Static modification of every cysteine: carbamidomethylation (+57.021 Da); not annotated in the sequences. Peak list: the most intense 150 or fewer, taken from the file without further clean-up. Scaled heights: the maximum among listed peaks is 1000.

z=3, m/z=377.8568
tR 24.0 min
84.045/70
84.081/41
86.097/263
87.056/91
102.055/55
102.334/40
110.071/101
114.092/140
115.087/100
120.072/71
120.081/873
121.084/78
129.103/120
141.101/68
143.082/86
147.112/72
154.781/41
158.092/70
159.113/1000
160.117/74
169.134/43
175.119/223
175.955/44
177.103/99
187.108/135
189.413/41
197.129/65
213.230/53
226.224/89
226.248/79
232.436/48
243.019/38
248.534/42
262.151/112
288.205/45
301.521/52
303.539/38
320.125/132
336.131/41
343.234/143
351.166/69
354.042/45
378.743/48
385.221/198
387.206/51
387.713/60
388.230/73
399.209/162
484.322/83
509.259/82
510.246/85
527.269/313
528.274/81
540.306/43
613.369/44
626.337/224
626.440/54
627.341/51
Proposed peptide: SVDGFVQHSR
Reliability: very high
Modified residues: none
Elemental formula: C48H74N16O16
Precursor error: +1.5 ppm
Explained intensity: 58%
Bonds covered: 7 of 9
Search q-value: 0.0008
Assigned peaks: immonium Q-NH3 = 84.05, immonium H = 110.07, immonium F = 120.08, immonium F 13C = 121.08, y1-NH3 = 158.09, a2 = 159.11, a2 13C = 160.12, y1 = 175.12, b2 = 187.11, y2 = 262.15, int. DGF = 320.13, y6(2+) = 387.21, y3 = 399.21, y4-H2O = 509.26, y4-NH3 = 510.25, y4 = 527.27, y4 13C = 528.27, y5 = 626.34, y5 13C = 627.34

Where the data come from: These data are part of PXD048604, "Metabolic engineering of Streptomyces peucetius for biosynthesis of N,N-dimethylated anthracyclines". Species of origin: Streptomyces peucetius subsp. caesius. Proteolysis was carried out with trypsin. Spectra were acquired by HCD fragmentation; the instrument was Q Exactive HF.